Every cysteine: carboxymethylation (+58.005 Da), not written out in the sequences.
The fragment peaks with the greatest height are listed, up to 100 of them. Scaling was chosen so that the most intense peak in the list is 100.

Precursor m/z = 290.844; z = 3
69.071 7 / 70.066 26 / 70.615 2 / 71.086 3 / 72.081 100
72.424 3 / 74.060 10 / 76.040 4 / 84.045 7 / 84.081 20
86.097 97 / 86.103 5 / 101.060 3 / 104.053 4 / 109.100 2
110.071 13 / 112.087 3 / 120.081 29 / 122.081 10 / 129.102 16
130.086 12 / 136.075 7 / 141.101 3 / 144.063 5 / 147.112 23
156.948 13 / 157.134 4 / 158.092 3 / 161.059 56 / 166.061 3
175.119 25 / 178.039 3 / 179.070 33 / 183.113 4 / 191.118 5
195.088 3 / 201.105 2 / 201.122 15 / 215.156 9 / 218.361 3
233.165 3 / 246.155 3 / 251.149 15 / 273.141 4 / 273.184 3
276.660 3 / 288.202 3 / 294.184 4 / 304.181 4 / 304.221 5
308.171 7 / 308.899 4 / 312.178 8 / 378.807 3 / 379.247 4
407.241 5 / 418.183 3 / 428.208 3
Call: IHGVVAFK, probability 0.98
Modified residues: none
Theoretical neutral mass: 869.5123 Da
Explained intensity: 53%
Bond coverage: 6 of 7
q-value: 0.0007
Precursor neutral mass: 869.510 Da
Order taken from the database: I1-H2
Peak labels: 72.081 imm(V) | 86.097 imm(L/I) | 120.081 imm(F) | 147.112 y1+ | 84.081 imm(K-NH3) | 129.102 y1-H2O+ | 251.149 b2+ | 110.071 imm(H) | 130.086 y1-NH3+ | 74.060 y1++ | 308.171 b3+ | 407.241 b4+ | 294.184 y2+ | 183.113 y3++ | 379.247 a4+ | 195.088 HG internal

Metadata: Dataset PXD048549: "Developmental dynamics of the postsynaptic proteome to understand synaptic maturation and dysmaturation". Species listed for the study: Callithrix jacchus and Mus musculus. Digestion enzyme: trypsin. Precursors were fragmented using HCD; instrument: Q Exactive HF-X.